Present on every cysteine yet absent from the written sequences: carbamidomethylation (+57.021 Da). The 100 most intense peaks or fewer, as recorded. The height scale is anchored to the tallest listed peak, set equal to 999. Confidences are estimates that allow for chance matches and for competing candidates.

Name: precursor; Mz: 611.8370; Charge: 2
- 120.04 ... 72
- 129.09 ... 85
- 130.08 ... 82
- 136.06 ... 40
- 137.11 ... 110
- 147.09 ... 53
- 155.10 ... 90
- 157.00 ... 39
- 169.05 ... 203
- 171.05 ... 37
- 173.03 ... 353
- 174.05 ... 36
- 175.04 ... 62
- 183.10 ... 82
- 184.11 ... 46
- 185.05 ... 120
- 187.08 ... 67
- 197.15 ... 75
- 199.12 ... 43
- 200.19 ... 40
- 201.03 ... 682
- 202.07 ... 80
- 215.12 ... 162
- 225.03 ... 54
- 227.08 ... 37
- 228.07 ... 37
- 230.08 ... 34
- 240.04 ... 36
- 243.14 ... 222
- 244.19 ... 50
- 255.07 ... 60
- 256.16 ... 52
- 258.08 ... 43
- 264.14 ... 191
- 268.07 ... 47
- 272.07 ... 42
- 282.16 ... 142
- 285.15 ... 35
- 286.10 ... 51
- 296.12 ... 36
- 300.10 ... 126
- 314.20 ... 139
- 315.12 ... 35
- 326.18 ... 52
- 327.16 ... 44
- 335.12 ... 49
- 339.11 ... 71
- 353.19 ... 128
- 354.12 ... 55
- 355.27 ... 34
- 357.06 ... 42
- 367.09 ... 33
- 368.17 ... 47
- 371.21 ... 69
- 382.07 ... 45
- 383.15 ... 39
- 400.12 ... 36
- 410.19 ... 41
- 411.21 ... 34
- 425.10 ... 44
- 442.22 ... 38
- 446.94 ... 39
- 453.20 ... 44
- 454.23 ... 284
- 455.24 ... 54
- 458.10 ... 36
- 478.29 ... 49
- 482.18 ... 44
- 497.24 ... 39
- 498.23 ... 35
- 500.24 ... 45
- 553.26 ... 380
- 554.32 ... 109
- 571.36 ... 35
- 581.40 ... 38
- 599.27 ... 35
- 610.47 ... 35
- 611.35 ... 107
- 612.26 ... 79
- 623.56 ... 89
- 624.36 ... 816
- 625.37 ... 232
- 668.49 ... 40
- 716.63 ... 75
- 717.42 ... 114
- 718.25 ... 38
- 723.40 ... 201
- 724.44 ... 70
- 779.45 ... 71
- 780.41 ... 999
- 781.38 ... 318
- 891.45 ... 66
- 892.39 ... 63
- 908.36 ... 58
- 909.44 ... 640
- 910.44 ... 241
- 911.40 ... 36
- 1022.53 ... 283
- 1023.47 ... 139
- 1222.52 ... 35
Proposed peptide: AELEGVAVTAPR[Label:13C(6)15N(4)]
Confidence: 0.99
Other candidates: n/a
Chemical formula: C46[13C]6H89N11[15N]4O18 | Monoisotopic mass: 1221.6593 Da | Precursor mass error: +0.1 ppm | Intensity explained: 62% | Cleavages seen: 10 of 11 | Protein: Coiled-coil domain-containing protein 9 (CCDC9, Q9Y3X0) | Species: Homo sapiens
Matched peaks:
m/z 185.05: y1
m/z 282.16: y2
m/z 353.19: y3
m/z 454.23: y4
m/z 553.26: y5
m/z 624.36: y6
m/z 723.40: y7
m/z 780.41: y8
m/z 909.44: y9
m/z 1022.53: y10
m/z 201.03: b2
m/z 314.20: b3
m/z 500.24: b5
m/z 599.27: b6
m/z 264.14: y2-H2O
m/z 335.12: y3-H2O
m/z 891.45: y9-H2O
m/z 183.10: b2-H2O
m/z 296.12: b3-H2O
m/z 425.10: b4-H2O
m/z 482.18: b5-H2O
m/z 173.03: a2
m/z 286.10: a3
m/z 554.32: y5 M+1
m/z 625.37: y6 M+1
m/z 724.44: y7 M+1
m/z 781.38: y8 M+1
m/z 910.44: y9 M+1
m/z 1023.47: y10 M+1

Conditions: The specimen is from Homo sapiens. MS instrument: Orbitrap Fusion. MS2 resolution: low (0.5 m/z tolerance).